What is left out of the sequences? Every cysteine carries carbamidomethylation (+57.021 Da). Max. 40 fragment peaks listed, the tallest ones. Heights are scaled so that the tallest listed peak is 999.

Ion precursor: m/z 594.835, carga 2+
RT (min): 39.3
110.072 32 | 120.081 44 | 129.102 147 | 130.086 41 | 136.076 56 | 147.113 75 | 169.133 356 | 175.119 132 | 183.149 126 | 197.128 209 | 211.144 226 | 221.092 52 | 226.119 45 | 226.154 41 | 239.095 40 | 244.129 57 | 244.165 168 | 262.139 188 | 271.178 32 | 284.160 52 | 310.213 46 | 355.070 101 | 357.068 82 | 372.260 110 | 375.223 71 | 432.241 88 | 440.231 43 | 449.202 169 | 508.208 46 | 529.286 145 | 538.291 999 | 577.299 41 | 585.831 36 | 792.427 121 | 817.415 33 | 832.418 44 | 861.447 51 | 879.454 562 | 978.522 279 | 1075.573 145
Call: IPVSGTFDKPK
ID confidence: near certain, 99%
Elemental formula: C55H89N13O16 | Calculated mass: 1187.6550 Da | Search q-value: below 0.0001 | Order taken from the database: G5-D8
What each peak is: [(538.291, "y10++"), (879.454, "y8"), (169.133, "int. PV-CO"), (978.522, "y9"), (211.144, "b2"), (197.128, "int. PV"), (244.165, "y2"), (129.102, "y1-H2O"), (1075.573, "y10"), (529.286, "y10-H2O++"), (183.149, "a2"), (792.427, "y7"), (372.260, "y3"), (147.113, "y1"), (244.129, "int. DK"), (284.160, "int. PVS"), (861.447, "y8-H2O"), (310.213, "b3"), (120.081, "immonium F"), (440.231, "y8++"), (130.086, "y1-NH3"), (226.154, "y2-H2O"), (585.831, "parent-H2O++"), (817.415, "b8")]

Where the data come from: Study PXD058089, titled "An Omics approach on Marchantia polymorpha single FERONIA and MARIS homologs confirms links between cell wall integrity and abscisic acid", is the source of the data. Derived from Marchantia polymorpha. Conditions of this sample: run type: fraction series; material: thallus with rhizoids; pooled conditions: Tak-1, Tak-2, Mpfer-1, Mpmri-1; extract: strong cation exchange fractionation; fraction: SCX fraction 8. Digestion was done with trypsin. Peptides were fragmented with HCD and the spectra were recorded on Q Exactive Plus.